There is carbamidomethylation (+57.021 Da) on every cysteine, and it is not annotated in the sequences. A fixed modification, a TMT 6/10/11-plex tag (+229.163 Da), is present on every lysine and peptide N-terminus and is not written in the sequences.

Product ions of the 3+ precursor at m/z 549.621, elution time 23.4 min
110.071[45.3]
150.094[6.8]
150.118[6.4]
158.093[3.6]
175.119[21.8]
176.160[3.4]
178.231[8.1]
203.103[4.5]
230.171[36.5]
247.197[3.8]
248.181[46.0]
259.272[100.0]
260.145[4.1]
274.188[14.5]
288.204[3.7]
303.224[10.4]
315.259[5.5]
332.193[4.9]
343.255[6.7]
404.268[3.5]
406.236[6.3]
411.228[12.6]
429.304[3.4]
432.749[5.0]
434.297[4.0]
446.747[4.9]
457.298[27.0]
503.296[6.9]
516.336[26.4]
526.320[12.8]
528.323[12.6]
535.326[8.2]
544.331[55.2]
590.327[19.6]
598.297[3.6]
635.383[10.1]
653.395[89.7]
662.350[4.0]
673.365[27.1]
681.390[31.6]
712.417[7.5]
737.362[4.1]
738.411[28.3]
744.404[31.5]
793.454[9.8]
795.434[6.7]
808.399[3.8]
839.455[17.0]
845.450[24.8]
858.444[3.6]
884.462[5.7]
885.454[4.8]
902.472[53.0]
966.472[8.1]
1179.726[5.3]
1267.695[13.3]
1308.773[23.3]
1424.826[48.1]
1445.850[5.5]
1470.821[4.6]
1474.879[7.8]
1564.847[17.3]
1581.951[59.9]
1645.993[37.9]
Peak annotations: 175.119 y1, 288.204 y2, 503.296 y4, 590.327 y5, 737.362 y6, 808.399 y7, 966.472 y9, 343.255 b1, 457.298 b2, 544.331 b3, 681.390 b4, 738.411 b5, 839.455 b6, 158.093 y1-NH3, 673.365 y6-CH4SO, 744.404 y7-CH4SO, 845.450 y8-CH4SO, 902.472 y9-CH4SO, 526.320 b3-H2O, 332.193 b4-H2O++, 411.228 b6-H2O++, 446.747 b7-H2O++, 315.259 a1, 429.304 a2, 516.336 a3, 653.395 a4, 110.071 imm. H, 230.171 intact tag
Proposed peptides:
  LNSHGTAM[+15.9949]SNTLR | 0.99
Modified residues: oxidation on M8; Molecular formula: C64[13C]4H116N21[15N]O23S; Backbone bonds with an ion: 11 of 12; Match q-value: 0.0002; Protein: Uncharacterized MFS-type transporter YhcA (yhcA, P54585); Residues: 391-403; Organism: Bacillus subtilis; Neutral mass: 1645.841 Da

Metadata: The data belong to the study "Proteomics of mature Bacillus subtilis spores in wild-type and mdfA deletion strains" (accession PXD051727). Source species: Bacillus subtilis PY79. Recorded for this sample: strain: PY79; material: mature spores; extract: high pH reversed-phase peptide fraction; fraction: 7. The digesting enzyme was trypsin. The peptides were measured on Orbitrap Fusion.